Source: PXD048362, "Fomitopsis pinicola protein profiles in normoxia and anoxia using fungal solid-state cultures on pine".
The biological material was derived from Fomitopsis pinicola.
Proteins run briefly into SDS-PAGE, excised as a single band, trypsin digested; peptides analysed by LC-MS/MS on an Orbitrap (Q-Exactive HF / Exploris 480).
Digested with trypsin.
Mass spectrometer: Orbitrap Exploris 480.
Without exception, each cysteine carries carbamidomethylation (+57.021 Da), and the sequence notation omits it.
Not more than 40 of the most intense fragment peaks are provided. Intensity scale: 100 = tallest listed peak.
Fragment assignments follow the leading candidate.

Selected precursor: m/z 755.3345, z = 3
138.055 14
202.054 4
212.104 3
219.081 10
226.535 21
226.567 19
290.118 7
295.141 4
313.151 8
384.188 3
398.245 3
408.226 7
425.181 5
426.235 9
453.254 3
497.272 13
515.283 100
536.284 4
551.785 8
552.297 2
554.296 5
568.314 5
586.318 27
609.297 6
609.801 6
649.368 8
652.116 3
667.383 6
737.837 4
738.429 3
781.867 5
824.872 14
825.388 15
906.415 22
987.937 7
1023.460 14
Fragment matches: b2 = 219.081, b3 = 290.118, y9^2+ = 551.785, y10^2+ = 609.297, y10^2+ 13C = 609.801, y13^2+ = 737.837, y15^2+ = 824.872, y16^2+ = 906.415, y17^2+ = 987.937, y18^2+ = 1023.460
What it could be:
* AM[Oxidation]AYYSSAADDEITNRENAR	probable, 90%
PTMs: oxidation on M2
Calculated mass: 2262.9811 Da
Precursor mass error: +0.2 ppm
Intensity explained: 25%
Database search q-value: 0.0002
Precursor neutral mass: 2262.982 Da
Order not fixed by the main ion series: A1-M2, A8-D10, E12-R20